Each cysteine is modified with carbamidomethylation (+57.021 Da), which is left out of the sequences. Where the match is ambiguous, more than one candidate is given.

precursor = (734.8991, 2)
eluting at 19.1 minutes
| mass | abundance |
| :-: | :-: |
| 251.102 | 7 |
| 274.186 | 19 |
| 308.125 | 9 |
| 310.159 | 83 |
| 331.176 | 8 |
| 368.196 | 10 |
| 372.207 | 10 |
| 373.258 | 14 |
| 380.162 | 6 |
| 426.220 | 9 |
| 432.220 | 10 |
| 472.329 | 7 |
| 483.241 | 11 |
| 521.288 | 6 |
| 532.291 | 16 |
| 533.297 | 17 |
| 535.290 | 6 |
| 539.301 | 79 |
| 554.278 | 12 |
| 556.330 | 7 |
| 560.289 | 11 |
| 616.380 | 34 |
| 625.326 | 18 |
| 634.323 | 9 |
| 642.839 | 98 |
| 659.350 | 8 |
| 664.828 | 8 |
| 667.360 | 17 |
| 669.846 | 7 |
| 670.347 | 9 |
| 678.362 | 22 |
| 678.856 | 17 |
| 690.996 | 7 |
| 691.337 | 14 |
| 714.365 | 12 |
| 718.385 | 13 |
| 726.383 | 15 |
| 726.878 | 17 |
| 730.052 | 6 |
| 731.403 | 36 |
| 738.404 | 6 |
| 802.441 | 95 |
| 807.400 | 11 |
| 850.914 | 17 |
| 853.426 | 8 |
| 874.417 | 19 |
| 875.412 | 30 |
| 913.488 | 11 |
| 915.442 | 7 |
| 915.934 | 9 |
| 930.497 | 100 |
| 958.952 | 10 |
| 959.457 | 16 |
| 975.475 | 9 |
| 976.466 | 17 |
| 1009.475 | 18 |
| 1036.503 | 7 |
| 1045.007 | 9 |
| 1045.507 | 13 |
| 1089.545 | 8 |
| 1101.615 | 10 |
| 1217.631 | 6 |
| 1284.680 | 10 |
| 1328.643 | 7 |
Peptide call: LAK(bio)QADGSVVVR
How sure: good
PTMs: biotinylation on K3 | Molecular formula: C63H109N19O19S | Calculated mass: 1467.7868 Da | Precursor error: -2.1 ppm | Explained intensity: 55% | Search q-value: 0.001 | Protein: Polyribonucleotide nucleotidyltransferase (pnp, Q1DAM1) | Position in protein: 20-31 | Protein's organism: Myxococcus xanthus | Observed mass: 1467.784 Da | Residues the ladder does not order: G7-S8, V11-R12
Ions assigned:
- y2, 274.19
- y3, 373.26
- y4, 472.33
- y6, 616.38
- y7, 731.40
- y8, 802.44
- y9, 930.50
- y10, 1284.68
- y10(2+), 642.84
- y11(2+), 678.36
- b3, 539.30
- b4, 667.36
- b5, 738.40
- b6, 853.43
- y7-NH3, 714.37
- y9-NH3, 913.49
- y10-NH3(2+), 634.32
- y11-NH3(2+), 669.85
- b3-H2O, 521.29
- precursor-NH3(2+), 726.38
- int AK(bio), 426.22
- int K(bio)Q, 483.24
- int AK(bio)Q, 554.28
- y11-NH3(2+)+i, 670.35

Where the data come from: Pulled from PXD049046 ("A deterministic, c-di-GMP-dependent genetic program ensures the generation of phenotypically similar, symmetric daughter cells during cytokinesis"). This sample is of Myxococcus xanthus origin. Experimental condition: material: cells; treatment: biotin 100 µM and cephalexin 35 µg/ml; time: 4 h; medium: 1% CTT liquid medium; extract: streptavidin enrichment of biotinylated proteins, on-bead tryptic digest. Protease: trypsin. Note that the data were acquired on Orbitrap Exploris 480 with HCD fragmentation.